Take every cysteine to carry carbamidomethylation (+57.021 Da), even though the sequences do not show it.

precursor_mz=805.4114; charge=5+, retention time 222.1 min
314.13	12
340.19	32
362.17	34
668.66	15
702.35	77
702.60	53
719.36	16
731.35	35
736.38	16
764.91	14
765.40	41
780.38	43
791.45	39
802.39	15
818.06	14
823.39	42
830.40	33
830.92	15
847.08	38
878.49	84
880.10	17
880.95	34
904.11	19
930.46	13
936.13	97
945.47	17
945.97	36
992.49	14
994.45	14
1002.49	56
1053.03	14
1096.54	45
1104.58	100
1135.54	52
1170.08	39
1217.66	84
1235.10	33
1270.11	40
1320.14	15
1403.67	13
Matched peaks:
- internal SPE, 314.13
- internal PEL, 340.19
- y19+++, 668.66
- y20+++, 702.35
- y21+++, 731.35
- y14++, 736.38
- y15++, 764.91
- y22+++, 780.38
- b6+, 791.45
- y23+++, 823.39
- y24+++, 847.08
- b7+, 878.49
- y25+++, 880.10
- y17++, 880.95
- y27+++, 936.13
- y18++, 945.47
- y18++ isotope, 945.97
- y19++, 1002.49
- y20++, 1053.03
- y21++, 1096.54
- b9+, 1104.58
- y22++, 1170.08
- b10+, 1217.66
- y24++, 1270.11
- y27++, 1403.67
Top candidate: FRLNFLSPELPAVAEFSTNETMGHSADRLAAAFAVSR
Assignment confidence: 0.90
PTMs: none; Elemental formula: C179H276N50O54S; Share of listed intensity explained: 73%; Bond coverage: 15 of 36; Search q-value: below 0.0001; Species: Mus musculus; Residues whose order the peaks leave open: F1-L6, P8-E9, P11-A12, T21-M22, H24-R37

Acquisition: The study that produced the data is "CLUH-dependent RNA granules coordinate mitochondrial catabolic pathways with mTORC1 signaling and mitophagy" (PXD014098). The sample was prepared from Mus musculus. Conditions of this sample: material: primary hepatocytes; genotype: liver-specific Cluh knockout. Proteolysis was carried out with trypsin. Acquired on Q Exactive with HCD.